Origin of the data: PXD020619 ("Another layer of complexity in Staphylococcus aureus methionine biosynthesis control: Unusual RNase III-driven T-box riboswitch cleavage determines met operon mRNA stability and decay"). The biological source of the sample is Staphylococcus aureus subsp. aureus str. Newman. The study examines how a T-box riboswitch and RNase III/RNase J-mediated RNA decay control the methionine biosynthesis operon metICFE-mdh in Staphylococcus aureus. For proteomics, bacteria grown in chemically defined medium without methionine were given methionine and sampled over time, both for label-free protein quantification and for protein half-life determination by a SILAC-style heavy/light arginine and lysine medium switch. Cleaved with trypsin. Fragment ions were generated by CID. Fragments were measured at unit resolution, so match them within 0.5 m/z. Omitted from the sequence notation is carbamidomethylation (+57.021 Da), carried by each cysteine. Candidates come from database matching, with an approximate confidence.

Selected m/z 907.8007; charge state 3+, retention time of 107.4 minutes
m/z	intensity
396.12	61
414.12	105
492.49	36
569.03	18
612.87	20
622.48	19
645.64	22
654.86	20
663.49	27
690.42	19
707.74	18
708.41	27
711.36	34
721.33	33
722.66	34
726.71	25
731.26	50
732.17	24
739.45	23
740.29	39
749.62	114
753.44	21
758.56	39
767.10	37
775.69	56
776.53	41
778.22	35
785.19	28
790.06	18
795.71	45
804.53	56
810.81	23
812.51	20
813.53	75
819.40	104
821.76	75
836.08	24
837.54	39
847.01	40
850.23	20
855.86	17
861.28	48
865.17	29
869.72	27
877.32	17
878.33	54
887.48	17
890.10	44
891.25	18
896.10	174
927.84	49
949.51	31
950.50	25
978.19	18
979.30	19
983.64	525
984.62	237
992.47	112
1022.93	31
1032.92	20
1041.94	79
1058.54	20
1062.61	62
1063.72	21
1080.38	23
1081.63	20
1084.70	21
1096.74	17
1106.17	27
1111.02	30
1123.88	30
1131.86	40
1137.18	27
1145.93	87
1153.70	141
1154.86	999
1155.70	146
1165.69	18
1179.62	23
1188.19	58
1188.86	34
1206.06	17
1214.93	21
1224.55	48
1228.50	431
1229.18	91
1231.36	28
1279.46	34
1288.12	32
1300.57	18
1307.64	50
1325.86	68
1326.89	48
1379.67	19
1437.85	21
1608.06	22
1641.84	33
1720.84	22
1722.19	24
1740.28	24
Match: EHFPEVEVISGTATAGIPHAAFIAEK
Assignment confidence: secure, 99%
Elemental formula: C124H189N31O38 | Calculated monoisotopic mass: 2720.3810 Da | Precursor error: -0.3 ppm | Share of listed intensity explained: 54% | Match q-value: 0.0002 | Taxon: Staphylococcus aureus | Measured neutral mass: 2720.380 Da | Order not fixed by the main ion series: E1-H2, E5-V6, G11-A15, G16-I17, P18-F22, A24-K26
Marked peaks: 414.12 b3 | 739.45 b6 | 778.22 y16²⁺ | 785.19 b15²⁺ | 819.40 y24³⁺ | 821.76 y17²⁺ | 878.33 y18²⁺ | 927.84 y19²⁺ | 949.51 b8-H2O | 983.64 y9 | 984.62 y9 13C | 992.47 y20²⁺ | 1062.61 b9-H2O | 1063.72 b9-H2O 13C | 1106.17 y22²⁺ | 1131.86 b22²⁺ | 1145.93 y23-H2O²⁺ | 1153.70 y11 | 1154.86 y23²⁺ | 1188.19 b23²⁺ | 1228.50 y24²⁺ | 1641.84 y17